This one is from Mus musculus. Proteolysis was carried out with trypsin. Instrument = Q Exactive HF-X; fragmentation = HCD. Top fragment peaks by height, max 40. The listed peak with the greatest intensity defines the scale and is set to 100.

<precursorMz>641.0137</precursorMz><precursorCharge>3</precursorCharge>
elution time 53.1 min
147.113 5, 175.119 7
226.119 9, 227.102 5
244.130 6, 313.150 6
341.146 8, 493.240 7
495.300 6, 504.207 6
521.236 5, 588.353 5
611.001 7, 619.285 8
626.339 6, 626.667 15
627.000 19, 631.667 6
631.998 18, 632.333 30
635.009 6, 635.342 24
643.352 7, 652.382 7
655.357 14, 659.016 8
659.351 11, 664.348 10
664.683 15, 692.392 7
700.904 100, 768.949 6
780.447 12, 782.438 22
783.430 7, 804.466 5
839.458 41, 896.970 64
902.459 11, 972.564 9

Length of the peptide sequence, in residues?
It contains 16 residues.

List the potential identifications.
KDNYPQSVPRLFISTR
Confidence: 0.99

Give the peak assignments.
y1 at 175.119, y8++ at 495.300, y10++ at 588.353, y11++ at 652.382, y12++ at 700.904, y13++ at 782.438, y14++ at 839.458, y15++ at 896.970, b2 at 244.130, b4 at 521.236, y8-NH3 at 972.564, y12-NH3++ at 692.392, b2-H2O at 226.119, b2-NH3 at 227.102, b3-NH3 at 341.146, b4-NH3 at 504.207, a4 at 493.240, precursor-H2O+++ at 635.009, precursor-NH3+++ at 635.342, int PQS at 313.150

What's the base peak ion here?
m/z 700.904 is labelled y12++, which refers to the last 12 residues (PQSVPRLFISTR), charge 2+.

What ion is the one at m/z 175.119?
The peak at m/z 175.119 is assigned to y1, which represents the last residue (R), charge 1+.

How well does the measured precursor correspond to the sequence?
Expected m/z 641.0145; deviation -1.3 ppm.

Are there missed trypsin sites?
2 missed, following K1 and R10.